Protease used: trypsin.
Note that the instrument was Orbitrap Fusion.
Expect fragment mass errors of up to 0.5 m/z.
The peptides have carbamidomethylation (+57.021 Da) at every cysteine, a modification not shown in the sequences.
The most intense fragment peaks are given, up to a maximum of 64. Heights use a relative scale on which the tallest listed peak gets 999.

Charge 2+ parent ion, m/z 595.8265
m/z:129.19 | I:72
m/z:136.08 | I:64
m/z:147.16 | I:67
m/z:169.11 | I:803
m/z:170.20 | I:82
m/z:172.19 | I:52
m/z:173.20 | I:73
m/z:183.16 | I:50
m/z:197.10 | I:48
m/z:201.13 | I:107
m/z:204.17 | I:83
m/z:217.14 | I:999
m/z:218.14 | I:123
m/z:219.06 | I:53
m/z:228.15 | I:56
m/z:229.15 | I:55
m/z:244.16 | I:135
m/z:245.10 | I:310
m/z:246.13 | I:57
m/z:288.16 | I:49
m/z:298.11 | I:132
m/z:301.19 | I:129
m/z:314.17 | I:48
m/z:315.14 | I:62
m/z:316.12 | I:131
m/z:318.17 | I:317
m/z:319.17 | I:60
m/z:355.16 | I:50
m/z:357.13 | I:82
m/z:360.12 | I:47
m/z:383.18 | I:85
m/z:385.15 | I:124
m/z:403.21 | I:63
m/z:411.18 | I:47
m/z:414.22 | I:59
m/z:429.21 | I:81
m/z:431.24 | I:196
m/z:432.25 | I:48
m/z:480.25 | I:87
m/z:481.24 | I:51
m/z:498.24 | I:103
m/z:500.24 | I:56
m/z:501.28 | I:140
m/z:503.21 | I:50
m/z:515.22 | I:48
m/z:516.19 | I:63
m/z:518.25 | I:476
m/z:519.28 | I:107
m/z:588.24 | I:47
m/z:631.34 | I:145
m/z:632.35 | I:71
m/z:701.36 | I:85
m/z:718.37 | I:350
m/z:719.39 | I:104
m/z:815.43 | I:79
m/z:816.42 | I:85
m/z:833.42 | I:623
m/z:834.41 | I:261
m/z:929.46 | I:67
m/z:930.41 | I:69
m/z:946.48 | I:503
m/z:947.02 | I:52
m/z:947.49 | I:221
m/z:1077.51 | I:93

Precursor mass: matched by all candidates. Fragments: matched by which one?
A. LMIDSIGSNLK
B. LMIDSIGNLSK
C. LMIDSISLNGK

C fits best. b and y ions matched in the spectrum: 10 for A, 10 for B and 13 for C.

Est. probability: 99%
Peak labels: 147.16 -> y1 | 204.17 -> y2 | 217.14 -> a2 | 245.10 -> b2 | 301.19 -> y3-17 | 316.12 -> y6(2+) | 318.17 -> y3 | 414.22 -> y4-17 | 431.24 -> y4 | 432.25 -> y4 M+1 | 500.24 -> y5-18 | 501.28 -> y5-17 | 518.25 -> y5 | 519.28 -> y5 M+1 | 631.34 -> y6 | 632.35 -> y6 M+1 | 701.36 -> y7-17 | 718.37 -> y7 | 719.39 -> y7 M+1 | 815.43 -> y8-18 | 816.42 -> y8-17 | 833.42 -> y8 | 834.41 -> y8 M+1 | 929.46 -> y9-17 | 946.48 -> y9 | 1077.51 -> y10